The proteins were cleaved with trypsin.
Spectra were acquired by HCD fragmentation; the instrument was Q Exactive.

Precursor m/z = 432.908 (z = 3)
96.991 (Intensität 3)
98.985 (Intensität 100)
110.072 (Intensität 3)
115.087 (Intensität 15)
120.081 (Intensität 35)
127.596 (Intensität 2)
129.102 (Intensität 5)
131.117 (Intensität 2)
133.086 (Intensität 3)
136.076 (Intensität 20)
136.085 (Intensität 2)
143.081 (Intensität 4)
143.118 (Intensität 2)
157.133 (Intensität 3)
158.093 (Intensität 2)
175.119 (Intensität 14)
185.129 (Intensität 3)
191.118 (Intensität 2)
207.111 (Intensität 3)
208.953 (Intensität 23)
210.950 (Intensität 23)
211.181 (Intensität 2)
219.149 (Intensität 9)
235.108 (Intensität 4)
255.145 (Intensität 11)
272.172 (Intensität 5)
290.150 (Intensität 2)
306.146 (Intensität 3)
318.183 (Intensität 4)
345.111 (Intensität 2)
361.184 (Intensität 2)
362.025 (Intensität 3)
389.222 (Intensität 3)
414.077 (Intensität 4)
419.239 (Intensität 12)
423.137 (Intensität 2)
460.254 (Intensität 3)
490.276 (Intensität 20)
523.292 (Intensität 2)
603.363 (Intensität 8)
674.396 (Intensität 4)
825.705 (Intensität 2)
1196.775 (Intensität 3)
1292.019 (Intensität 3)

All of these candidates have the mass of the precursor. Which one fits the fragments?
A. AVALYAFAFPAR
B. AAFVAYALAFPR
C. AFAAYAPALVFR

The answer is B. Matched b and y ions by option: 2 for A, 10 for B and 3 for C.

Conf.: 99%
Annotated peaks: a2 at 115.09; Imm-F at 120.08; Imm-Y at 136.08; b2 at 143.08; AL-CO internal at 157.13; y1-NH3 at 158.09; y1 at 175.12; AL internal at 185.13; AY-CO internal at 207.11; AY internal at 235.11; y2-NH3 at 255.15; y2 at 272.17; b3 at 290.15; AYA internal at 306.15; AFV internal at 318.18; b4 at 389.22; y3 at 419.24; b5 at 460.25; y4 at 490.28; y5 at 603.36; y6 at 674.40